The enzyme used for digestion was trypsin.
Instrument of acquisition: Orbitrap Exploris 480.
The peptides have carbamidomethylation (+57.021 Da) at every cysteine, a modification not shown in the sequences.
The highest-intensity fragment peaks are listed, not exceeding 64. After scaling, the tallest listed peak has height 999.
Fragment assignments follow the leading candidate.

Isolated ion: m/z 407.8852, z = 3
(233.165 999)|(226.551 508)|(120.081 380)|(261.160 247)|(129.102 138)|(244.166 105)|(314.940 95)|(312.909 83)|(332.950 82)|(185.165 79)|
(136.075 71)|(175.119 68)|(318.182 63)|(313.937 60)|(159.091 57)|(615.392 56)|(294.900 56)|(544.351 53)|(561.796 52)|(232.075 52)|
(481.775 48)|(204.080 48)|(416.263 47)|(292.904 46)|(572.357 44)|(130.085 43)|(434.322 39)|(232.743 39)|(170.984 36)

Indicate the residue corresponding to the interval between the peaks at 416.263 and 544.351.
For a gap of 128.088, the match is lysine (K), with residue mass 128.095.

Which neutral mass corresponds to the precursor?
1220.634 Da; that is (m/z − 1.00728) times 3.

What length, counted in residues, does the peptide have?
11 amino acid residues.

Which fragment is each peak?
120.081 [Imm-F], 175.119 [y1], 416.263 [y4], 481.775 [y9^2], 544.351 [y5], 561.796 [y10^2], 615.392 [y6]

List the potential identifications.
  VCAEFAKLGAR | 99%

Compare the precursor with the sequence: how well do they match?
Computed m/z 407.8851, giving +0.2 ppm error.

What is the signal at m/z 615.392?
The ion y6 accounts for m/z 615.392: the last 6 residues (AKLGAR), charge 1+.

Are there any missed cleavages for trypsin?
1 left uncut: after K7.